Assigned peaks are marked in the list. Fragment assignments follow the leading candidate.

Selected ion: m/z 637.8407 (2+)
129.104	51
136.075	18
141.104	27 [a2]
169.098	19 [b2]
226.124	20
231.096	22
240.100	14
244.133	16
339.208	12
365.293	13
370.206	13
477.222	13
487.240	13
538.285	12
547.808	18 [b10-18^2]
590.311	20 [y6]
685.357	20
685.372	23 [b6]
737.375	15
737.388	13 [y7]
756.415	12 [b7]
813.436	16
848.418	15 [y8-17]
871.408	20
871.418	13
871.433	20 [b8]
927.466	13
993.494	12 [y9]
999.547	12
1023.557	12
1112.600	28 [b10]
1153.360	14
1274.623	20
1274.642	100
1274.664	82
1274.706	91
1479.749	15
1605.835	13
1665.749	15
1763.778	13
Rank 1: APIQQFADKLSG
Estimated probability: 0.99
Lower-ranked matches: none
Modified residues: none; Precursor mass error: +0.2 ppm; Share of listed intensity explained: 23%; Bonds covered: 7 of 11; Order not shown by the fragments: A1-P2, K9-L10, S11-G12

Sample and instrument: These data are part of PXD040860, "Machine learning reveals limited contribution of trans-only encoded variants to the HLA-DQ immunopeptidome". The sample analysed here came from Homo sapiens. Recorded for this sample: run type: fraction series; strain: IHW09084; material: HLA-homozygous B lymphoblastoid cells; medium: RPMI with 15% fetal bovine serum and sodium pyruvate; extract: HLA-DQ-bound peptides (SPVL3 antibody affinity eluate); fraction: RP-HPLC fraction 21. Proteolytic digestion was not part of the sample preparation. The measurements were made on TripleTOF 5600.